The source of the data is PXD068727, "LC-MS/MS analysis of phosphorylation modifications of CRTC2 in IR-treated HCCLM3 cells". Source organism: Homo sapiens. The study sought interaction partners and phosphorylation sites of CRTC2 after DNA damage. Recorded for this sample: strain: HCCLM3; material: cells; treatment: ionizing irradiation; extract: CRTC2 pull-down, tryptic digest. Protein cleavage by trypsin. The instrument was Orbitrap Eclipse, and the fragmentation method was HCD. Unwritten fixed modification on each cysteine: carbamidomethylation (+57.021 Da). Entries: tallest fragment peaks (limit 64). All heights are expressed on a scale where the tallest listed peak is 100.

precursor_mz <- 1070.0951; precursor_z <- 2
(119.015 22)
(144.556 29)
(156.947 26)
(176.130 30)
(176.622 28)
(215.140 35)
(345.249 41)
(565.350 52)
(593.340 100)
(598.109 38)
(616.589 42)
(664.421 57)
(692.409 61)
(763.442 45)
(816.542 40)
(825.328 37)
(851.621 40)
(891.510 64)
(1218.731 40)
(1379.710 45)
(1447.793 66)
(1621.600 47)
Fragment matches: 215.14 b2, 345.25 y3, 565.35 a5, 593.34 b5, 692.41 b6, 763.44 b7, 891.51 b8, 1379.71 b13, 1447.79 y14
Call: TLLQHVAQSQTATQTSVVVK
Assignment confidence: high, 90%
PTMs: none | Explained intensity: 52% | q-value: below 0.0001 | Species: Homo sapiens | Stretches of unproven order: T1-L2, L3-H5, S9-T13, Q14-V17, V18-K20